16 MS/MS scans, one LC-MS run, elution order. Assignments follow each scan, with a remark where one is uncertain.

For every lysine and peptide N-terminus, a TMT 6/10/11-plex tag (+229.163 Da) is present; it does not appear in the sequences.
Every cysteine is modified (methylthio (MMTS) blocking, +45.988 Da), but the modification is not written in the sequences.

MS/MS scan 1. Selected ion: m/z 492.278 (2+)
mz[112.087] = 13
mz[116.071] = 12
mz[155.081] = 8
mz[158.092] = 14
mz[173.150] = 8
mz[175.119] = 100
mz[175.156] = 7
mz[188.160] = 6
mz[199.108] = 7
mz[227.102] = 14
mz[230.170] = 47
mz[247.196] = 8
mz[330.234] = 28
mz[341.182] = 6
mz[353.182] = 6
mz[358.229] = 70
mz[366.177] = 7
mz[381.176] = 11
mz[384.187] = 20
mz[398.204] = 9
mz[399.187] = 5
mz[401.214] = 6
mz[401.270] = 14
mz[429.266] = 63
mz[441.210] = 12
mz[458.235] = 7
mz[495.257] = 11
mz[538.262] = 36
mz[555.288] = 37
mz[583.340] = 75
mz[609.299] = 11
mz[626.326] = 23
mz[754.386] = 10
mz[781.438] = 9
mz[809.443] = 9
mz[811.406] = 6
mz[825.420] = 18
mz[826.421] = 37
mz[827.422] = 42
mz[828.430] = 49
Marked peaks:
y1	175.12
y3	401.21
y4	458.24
y5	555.29
y6	626.33
b1	358.23
b2	429.27
b4	583.34
b6	809.44
y1-NH3	158.09
y3-NH3	384.19
y4-NH3	441.21
y5-NH3	538.26
y6-NH3	609.30
a1	330.23
a2	401.27
a6	781.44
int(PG)	155.08
int(PE-CO)	199.11
int(PE)	227.10
int(PGPE)	381.18
Imm-R-NH3	112.09
cleaved tag	230.17
Peptide: QAPGPER
Probability: 0.98
Explained intensity: 72%
Protein: Alpha-crystallin B chain (CRYAB, P41316)
Organism: Oryctolagus cuniculus
Neutral mass: 982.541 Da

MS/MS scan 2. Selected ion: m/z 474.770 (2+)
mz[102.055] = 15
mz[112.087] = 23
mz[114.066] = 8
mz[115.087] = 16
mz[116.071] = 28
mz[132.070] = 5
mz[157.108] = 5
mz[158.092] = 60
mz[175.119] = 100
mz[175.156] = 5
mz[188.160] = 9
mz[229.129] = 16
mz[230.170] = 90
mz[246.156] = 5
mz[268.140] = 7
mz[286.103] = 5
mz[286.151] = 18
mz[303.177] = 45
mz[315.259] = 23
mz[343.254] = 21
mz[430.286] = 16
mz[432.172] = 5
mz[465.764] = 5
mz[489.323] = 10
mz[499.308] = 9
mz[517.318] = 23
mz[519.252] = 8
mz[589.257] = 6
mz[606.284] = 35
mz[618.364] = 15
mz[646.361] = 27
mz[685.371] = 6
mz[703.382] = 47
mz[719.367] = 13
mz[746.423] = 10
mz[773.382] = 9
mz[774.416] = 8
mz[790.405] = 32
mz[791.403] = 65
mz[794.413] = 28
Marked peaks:
y1	175.12
y2	246.16
y3	303.18
y5	519.25
y6	606.28
b1	343.25
b2	430.29
b3	517.32
b4	646.36
b5	703.38
b6	774.42
y1-H2O	157.11
y1-NH3	158.09
y2-NH3	229.13
y3-NH3	286.15
y6-NH3	589.26
b3-H2O	499.31
b5-H2O	685.37
a1	315.26
a3	489.32
a4	618.36
a6	746.42
prec-H2O 2+	465.76
Imm-E	102.06
Imm-R-NH3	112.09
cleaved tag	230.17
Peptide: ISSEGAR
Probability: 0.99
Explained intensity: 73%
Protein: LIM domain binding 3 (LDB3, A0A5F9D453)
Organism: Oryctolagus cuniculus
Neutral mass: 947.525 Da

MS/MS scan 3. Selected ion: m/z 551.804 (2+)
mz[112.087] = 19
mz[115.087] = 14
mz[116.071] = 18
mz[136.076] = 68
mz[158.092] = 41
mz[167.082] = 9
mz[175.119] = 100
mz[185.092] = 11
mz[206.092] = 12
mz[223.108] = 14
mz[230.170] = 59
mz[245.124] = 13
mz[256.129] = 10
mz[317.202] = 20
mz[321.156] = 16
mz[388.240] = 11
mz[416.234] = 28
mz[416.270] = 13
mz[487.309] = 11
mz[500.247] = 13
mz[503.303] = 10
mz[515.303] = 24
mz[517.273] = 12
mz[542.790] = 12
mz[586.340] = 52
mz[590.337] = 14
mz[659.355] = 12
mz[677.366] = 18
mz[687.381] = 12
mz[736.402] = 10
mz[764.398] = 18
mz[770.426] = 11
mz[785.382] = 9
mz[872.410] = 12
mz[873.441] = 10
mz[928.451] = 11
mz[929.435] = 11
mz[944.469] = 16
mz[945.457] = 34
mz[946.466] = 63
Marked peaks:
y1	175.12
y5	517.27
y7	687.38
b2	416.23
b3	515.30
b4	586.34
b6	770.43
y1-NH3	158.09
y2-NH3	245.12
y5-NH3	500.25
a2	388.24
a3	487.31
int(APS)	256.13
Imm-R-NH3	112.09
cleaved tag	230.17
Peptide: GEVAPSASR
Probability: 0.90
Explained intensity: 48%
Protein: Galectin (LGALS1, G1TPZ1)
Organism: Oryctolagus cuniculus
Neutral mass: 1101.593 Da
Probable co-eluting peptide: SVSSSSYR [z=2] - b2 416.27, b3 503.30, b4 590.34, b5 677.37, b6 764.40, y7 785.38

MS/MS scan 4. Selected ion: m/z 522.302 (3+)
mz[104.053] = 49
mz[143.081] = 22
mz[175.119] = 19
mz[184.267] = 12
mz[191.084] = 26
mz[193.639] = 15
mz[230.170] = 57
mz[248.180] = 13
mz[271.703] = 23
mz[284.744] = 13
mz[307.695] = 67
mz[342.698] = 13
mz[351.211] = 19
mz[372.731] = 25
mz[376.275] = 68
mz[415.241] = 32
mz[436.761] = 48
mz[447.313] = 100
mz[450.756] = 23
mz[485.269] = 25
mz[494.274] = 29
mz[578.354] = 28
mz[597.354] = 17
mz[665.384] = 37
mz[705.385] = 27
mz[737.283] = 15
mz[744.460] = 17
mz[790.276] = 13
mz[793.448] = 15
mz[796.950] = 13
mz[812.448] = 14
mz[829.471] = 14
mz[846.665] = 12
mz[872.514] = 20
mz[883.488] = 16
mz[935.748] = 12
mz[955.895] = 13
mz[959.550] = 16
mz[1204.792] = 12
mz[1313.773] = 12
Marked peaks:
y1	376.28
y2	447.31
y3	578.35
y4	665.38
y6	793.45
b1 2+	193.64
b3 2+	307.70
b4 2+	351.21
b6	829.47
b6 2+	415.24
b7 2+	450.76
b8 2+	494.27
b3-NH3	597.35
b4-NH3 2+	342.70
b6-NH3	812.45
b7-NH3	883.49
b8-H2O 2+	485.27
Imm-M	104.05
cleaved tag	230.17
Peptide: RLDSAGASMAK
Probability: 0.99
Explained intensity: 62%
Protein: KAT8 regulatory NSL complex subunit 1 like (KANSL1L, G1SRD2)
Organism: Oryctolagus cuniculus
Neutral mass: 1563.884 Da

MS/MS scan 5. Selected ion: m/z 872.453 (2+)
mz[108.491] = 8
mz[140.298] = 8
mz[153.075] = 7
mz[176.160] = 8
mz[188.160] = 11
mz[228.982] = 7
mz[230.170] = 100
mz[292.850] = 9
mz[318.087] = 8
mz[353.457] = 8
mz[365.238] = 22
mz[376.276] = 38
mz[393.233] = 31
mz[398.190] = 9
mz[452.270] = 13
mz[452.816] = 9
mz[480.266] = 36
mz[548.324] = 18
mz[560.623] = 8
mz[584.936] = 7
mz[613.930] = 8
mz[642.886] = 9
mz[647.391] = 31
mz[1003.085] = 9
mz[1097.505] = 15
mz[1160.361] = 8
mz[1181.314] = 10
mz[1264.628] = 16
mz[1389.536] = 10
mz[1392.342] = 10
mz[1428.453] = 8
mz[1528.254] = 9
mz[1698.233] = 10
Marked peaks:
y1	376.28
y3	548.32
y4	647.39
y10	1264.63
b1	393.23
b2	480.27
b8	1097.51
a1	365.24
a2	452.27
cleaved tag	230.17
Peptide: YSPGYNADVGDK
Probability: 0.90
Explained intensity: 62%
Protein: NADH dehydrogenase [ubiquinone] 1 alpha subcomplex subunit 10, mitochondrial (NDUFA10, A0A5F9D3C7)
Organism: Oryctolagus cuniculus
Neutral mass: 1742.891 Da

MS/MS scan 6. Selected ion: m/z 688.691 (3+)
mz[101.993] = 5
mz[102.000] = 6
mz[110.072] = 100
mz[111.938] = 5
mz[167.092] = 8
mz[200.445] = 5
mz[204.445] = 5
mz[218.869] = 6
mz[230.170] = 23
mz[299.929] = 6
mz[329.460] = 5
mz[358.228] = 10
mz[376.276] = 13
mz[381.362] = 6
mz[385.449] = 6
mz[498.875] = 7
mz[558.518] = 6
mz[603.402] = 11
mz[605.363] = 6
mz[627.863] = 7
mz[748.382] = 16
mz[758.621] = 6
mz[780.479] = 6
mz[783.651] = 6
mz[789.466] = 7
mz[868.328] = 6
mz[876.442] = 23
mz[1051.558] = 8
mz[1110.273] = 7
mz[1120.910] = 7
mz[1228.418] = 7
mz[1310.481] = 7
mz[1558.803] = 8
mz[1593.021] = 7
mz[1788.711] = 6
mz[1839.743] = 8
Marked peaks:
y1	376.28
y3	603.40
y5	789.47
y7	1051.56
b1	358.23
b4	748.38
b6	876.44
a3	605.36
Imm-H	110.07
cleaved tag	230.17
Peptide: QFQDAGHFDADNIK
Probability: 0.99
Explained intensity: 57%
Protein: Spectrin alpha chain, non-erythrocytic 1 (SPTAN1, G1T346)
Organism: Oryctolagus cuniculus
Neutral mass: 2063.051 Da

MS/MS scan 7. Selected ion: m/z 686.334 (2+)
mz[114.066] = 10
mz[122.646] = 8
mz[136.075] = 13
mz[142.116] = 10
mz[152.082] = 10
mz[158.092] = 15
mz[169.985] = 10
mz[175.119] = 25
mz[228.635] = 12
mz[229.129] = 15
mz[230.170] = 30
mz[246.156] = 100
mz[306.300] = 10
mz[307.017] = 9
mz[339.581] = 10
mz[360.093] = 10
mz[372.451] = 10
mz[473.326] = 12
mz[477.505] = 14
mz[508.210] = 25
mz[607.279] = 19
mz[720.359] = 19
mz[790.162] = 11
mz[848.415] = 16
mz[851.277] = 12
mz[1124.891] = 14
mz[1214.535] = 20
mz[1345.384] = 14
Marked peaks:
y1	175.12
y2	246.16
b2	508.21
b3	607.28
b4	720.36
b5	848.42
y1-NH3	158.09
y2-NH3	229.13
Imm-Y	136.08
cleaved tag	230.17
Peptide: CEVLQYDAR
Probability: 0.99
Explained intensity: 57%
Protein: NADH dehydrogenase [ubiquinone] 1 alpha subcomplex subunit 10, mitochondrial (NDUFA10, A0A5F9D9G8)
Organism: Oryctolagus cuniculus
Neutral mass: 1370.653 Da

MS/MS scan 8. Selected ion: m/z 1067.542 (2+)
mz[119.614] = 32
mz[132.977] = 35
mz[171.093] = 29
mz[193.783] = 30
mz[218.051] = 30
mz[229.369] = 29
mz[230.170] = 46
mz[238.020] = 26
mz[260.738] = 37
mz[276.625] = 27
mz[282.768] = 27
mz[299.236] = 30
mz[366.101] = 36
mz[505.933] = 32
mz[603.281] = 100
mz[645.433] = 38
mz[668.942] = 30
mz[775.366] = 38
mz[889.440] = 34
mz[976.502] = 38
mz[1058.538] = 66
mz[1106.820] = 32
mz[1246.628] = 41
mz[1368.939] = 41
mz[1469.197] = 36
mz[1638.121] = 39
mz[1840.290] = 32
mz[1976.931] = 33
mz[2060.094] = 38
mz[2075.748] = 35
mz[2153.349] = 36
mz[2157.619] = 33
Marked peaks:
y10	1058.54
y12	1246.63
b3	603.28
b5	775.37
cleaved tag	230.17
Peptide: EEDATLSTPAVVMPTMGR
Probability: 0.60
Neutral mass: 2133.069 Da

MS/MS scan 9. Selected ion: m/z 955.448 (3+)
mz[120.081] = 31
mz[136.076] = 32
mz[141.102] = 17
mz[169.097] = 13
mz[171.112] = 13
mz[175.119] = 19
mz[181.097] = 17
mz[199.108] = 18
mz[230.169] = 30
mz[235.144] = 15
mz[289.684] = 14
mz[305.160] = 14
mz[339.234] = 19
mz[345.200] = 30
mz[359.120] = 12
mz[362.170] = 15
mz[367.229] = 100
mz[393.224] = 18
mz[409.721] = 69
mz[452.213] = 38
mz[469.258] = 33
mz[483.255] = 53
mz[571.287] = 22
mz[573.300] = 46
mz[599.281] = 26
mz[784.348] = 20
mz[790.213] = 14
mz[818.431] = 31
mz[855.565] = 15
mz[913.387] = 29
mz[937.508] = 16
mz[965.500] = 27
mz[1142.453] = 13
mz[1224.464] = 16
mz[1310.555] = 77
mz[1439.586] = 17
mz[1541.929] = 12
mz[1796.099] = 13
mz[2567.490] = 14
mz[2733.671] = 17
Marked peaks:
y1	175.12
y3	393.22
y6	784.35
y7	913.39
y9	1142.45
y11	1310.56
y12	1439.59
b1	367.23
b4 2+	345.20
b5	818.43
b5 2+	409.72
b6	965.50
b6 2+	483.26
y2-NH3	305.16
b8-H2O 2+	573.30
a1	339.23
a6	937.51
int(PA-CO)	141.10
int(PA)	169.10
int(PT-CO)	171.11
int(PT-H2O)	181.10
int(PT)	199.11
int(NDE)	359.12
int(PTY)	362.17
int(PPQE)	452.21
int(PPQEF)	599.28
Imm-F	120.08
Imm-Y	136.08
cleaved tag	230.17
Peptide: HPPQEFPTYVEPANDEICEAFR
Probability: 0.99
Explained intensity: 82%
Protein: Vitamin D-binding protein (GC, P53789)
Organism: Oryctolagus cuniculus
Neutral mass: 2863.322 Da

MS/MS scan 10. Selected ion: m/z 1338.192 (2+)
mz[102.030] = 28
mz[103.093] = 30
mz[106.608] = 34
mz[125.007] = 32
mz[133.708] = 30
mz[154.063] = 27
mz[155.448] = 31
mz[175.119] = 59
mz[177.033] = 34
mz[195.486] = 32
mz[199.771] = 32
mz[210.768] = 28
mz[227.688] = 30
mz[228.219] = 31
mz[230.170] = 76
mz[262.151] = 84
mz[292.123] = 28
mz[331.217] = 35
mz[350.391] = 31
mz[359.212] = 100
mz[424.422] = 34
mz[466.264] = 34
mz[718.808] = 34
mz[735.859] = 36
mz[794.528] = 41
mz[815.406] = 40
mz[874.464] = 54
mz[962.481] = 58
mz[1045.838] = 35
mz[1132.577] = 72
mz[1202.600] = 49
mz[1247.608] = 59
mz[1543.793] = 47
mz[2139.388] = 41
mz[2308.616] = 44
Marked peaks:
y1	175.12
y2	262.15
y8	874.46
y11	1202.60
y14	1543.79
b1	359.21
b5	815.41
b6	962.48
b8	1132.58
b9	1247.61
a1	331.22
cleaved tag	230.17
Peptide: EVNENFAVDLIAEQPVSTVESR
Probability: 0.90
Explained intensity: 49%
Protein: Zinc finger CHCC-type domain-containing protein (LOC100345307, A0A5F9D233)
Organism: Oryctolagus cuniculus
Neutral mass: 2674.369 Da

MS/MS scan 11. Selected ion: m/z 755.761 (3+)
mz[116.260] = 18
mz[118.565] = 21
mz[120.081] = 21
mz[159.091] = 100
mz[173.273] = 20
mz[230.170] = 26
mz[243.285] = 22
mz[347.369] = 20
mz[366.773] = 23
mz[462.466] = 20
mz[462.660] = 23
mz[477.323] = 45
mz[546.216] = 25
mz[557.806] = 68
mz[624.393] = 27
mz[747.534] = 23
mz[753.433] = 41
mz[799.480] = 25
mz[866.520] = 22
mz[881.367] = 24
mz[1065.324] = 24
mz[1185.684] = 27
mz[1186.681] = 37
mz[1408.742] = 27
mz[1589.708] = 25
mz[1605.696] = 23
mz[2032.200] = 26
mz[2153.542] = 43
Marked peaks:
y2	477.32
y3	624.39
y4	753.43
y5	866.52
b8 2+	557.81
Imm-F	120.08
Imm-W	159.09
cleaved tag	230.17
Peptide: RIEGLDSNVWIEFTK
Probability: 0.90
Explained intensity: 41%
Protein: Kynurenine--oxoglutarate transaminase 3 (KYAT3, A0A5F9CC31)
Organism: Oryctolagus cuniculus
Neutral mass: 2264.261 Da

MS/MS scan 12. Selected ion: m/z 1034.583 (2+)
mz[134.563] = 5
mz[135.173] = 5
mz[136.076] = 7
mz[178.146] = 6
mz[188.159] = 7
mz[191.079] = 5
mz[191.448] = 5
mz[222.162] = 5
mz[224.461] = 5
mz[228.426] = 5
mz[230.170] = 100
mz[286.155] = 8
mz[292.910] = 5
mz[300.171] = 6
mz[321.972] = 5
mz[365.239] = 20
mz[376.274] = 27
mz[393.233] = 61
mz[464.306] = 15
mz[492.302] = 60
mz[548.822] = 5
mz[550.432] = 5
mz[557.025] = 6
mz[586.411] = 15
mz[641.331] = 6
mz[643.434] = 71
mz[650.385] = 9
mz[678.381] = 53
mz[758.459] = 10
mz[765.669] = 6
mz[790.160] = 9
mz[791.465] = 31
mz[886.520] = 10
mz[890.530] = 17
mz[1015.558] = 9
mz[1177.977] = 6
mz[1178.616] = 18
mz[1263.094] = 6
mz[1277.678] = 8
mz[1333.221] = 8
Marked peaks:
y1	376.27
y3	586.41
y4	643.43
y5	758.46
y6	886.52
y7	1015.56
y8	1178.62
y9	1277.68
b1	393.23
b2	492.30
b3	678.38
b4	791.47
b5	890.53
a1	365.24
a2	464.31
a3	650.39
int(VW)	286.16
int(WL)	300.17
Imm-Y	136.08
cleaved tag	230.17
Peptide: YVWLVYEQDGPLK
Probability: 0.99
Explained intensity: 83%
Protein: Phosphatidylethanolamine-binding protein 1 (PEBP1, Q8MK67)
Organism: Oryctolagus cuniculus
Neutral mass: 2067.151 Da

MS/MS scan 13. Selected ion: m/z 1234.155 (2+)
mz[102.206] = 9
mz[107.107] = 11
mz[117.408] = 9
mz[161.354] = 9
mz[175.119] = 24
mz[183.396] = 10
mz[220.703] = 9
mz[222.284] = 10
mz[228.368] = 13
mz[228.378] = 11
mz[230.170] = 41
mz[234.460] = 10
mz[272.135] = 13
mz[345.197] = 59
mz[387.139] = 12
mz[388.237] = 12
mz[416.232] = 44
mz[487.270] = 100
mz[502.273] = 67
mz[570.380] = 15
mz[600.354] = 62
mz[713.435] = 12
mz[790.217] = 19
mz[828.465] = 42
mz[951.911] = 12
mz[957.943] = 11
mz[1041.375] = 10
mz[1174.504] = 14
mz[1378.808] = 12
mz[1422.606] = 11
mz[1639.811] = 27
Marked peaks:
y1	175.12
y4	502.27
y15	1639.81
b1	345.20
b2	416.23
b3	487.27
b4	600.35
b5	713.44
b6	828.47
y2-NH3	272.14
cleaved tag	230.17
Peptide: DAAIIDSTSSFTSLVLDNVNR
Probability: 0.90
Explained intensity: 69%
Neutral mass: 2466.295 Da

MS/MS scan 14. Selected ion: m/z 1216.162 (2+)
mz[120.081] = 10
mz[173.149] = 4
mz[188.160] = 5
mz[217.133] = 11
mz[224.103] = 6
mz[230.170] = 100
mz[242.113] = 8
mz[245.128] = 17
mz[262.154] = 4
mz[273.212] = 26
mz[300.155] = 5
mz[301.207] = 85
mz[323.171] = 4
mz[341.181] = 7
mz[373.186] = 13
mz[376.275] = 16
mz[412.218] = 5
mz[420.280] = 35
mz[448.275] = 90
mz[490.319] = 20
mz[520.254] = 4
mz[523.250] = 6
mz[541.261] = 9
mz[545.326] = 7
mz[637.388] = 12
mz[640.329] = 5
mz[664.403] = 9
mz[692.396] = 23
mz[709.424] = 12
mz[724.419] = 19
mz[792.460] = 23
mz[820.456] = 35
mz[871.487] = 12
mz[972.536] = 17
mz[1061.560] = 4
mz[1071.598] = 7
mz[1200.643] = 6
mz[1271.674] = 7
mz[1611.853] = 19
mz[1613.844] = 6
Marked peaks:
y1	376.28
y2	490.32
y3	637.39
y4	724.42
y5	871.49
y6	972.54
y7	1071.60
y8	1200.64
y9	1271.67
y13	1611.85
b1	301.21
b2	448.28
b3	545.33
b4	692.40
b5	820.46
b8	1061.56
a1	273.21
a2	420.28
a4	664.40
a5	792.46
int(FP-CO)	217.13
int(PGS-H2O)	224.10
int(PGS)	242.11
int(FP)	245.13
int(VAE)	300.16
int(PGSV)	341.18
int(PFQ)	373.19
int(PGSVA)	412.22
int(FPFQ)	520.25
int(PGSVAE)	541.26
Imm-F	120.08
cleaved tag	230.17
Peptide: AFPFQPGSVAEVTFSFNK
Probability: 0.99
Explained intensity: 94%
Protein: Galectin (LGALS1, G1TPZ1)
Organism: Oryctolagus cuniculus
Neutral mass: 2430.309 Da

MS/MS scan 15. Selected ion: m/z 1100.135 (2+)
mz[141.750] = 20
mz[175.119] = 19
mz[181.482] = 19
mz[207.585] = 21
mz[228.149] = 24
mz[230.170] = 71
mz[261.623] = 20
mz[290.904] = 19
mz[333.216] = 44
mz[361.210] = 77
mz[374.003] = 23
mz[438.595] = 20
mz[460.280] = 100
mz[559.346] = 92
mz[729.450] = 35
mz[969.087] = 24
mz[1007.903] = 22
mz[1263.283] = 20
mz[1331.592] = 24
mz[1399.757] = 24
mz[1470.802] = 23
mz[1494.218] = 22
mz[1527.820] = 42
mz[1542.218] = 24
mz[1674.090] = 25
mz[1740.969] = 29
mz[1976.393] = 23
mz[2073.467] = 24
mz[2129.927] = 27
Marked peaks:
y1	175.12
y13	1399.76
y14	1470.80
y15	1527.82
b1	361.21
b2	460.28
b3	559.35
b5	729.45
a1	333.22
cleaved tag	230.17
Peptide: MVVIGAGVIGVELGSVWQR
Probability: 0.90
Explained intensity: 55%
Neutral mass: 2198.255 Da

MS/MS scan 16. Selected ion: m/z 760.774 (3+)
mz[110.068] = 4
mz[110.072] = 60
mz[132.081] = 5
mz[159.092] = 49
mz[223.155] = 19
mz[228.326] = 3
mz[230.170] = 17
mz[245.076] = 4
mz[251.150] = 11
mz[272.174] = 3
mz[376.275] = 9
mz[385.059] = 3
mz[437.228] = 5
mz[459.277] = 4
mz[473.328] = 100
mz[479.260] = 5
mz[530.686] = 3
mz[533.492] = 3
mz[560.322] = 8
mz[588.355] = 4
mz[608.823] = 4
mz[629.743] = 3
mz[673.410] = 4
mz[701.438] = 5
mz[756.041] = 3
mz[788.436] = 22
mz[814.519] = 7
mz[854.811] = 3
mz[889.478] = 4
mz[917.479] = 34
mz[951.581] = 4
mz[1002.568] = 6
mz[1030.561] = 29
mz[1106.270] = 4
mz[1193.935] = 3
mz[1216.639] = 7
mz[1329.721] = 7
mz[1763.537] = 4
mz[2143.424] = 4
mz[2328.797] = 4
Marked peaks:
y1	376.28
y2	473.33
y3	588.36
y4	701.44
y5	814.52
y6	951.58
b3	459.28
b4	560.32
b5	673.41
b6	788.44
b7	917.48
b8	1030.56
b9	1216.64
b10	1329.72
a7	889.48
a8	1002.57
int(LH-CO)	223.16
int(DE)	245.08
int(LH)	251.15
int(WLH)	437.23
int(HILD)	479.26
Imm-H	110.07
Imm-W	159.09
cleaved tag	230.17
Peptide: AGTTLDEIWLHILDPK
Probability: 0.99
Explained intensity: 88%
Protein: Myomesin-3 (MYOM3, G1SRL1)
Organism: Oryctolagus cuniculus
Neutral mass: 2279.300 Da

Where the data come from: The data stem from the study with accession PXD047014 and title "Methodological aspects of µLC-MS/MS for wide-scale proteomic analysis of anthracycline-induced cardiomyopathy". Source organism: Oryctolagus cuniculus. Digested with trypsin. Mass spectrometer: Q Exactive. Fragmentation method: HCD.